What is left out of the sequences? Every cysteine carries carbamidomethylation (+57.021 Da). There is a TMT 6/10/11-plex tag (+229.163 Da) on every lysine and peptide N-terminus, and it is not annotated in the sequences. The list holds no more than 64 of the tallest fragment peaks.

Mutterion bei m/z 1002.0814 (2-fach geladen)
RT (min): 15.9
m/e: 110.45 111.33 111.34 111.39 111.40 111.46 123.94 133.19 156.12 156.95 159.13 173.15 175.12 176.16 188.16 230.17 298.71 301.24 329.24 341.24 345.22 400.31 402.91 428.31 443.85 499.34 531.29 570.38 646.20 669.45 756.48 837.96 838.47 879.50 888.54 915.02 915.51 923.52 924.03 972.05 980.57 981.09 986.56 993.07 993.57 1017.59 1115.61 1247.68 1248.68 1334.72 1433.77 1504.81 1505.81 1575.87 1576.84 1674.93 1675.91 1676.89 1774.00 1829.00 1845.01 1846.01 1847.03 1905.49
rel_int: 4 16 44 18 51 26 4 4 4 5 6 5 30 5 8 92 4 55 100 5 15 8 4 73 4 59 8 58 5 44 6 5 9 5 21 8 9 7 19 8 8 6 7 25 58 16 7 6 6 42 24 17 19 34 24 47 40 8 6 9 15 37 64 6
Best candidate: VVAAVSTEEKGEVAR [secure]
Modified residues: only the fixed ones
Calculated mass: 2002.1464 Da
Precursor error: +0.9 ppm
Bonds covered: 12 of 14
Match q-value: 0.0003
Measured neutral mass: 2002.148 Da
Peak labels: 329.24 is b1 | 230.17 is intact tag | 428.31 is b2 | 499.34 is b3 | 570.38 is b4 | 993.57 is precursor-NH3++ | 301.24 is a1 | 1674.93 is y14 | 669.45 is b5 | 1334.72 is y10 | 1575.87 is y13 | 175.12 is y1 | 993.07 is precursor-H2O++ | 1433.77 is y11 | 888.54 is y6 | 1505.81 is y12 iso1 | 1504.81 is y12 | 1017.59 is y7 | 345.22 is y3 | 400.31 is a2 | 531.29 is y5 | 915.02 is b14++ | 986.56 is b8 | 1115.61 is b9 | 1248.68 is y9 iso1 | 1247.68 is y9 | 756.48 is b6 | 837.96 is y14++ | 879.50 is b13++

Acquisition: The sample analysed here came from Qipengyuania flava. Sample details: strain: 21-3; genome: CP032228; material: cells; genotype: wild type; medium: 2216E marine broth in artificial seawater. Protease: trypsin. Instrument: Q Exactive Plus (fragmentation by HCD).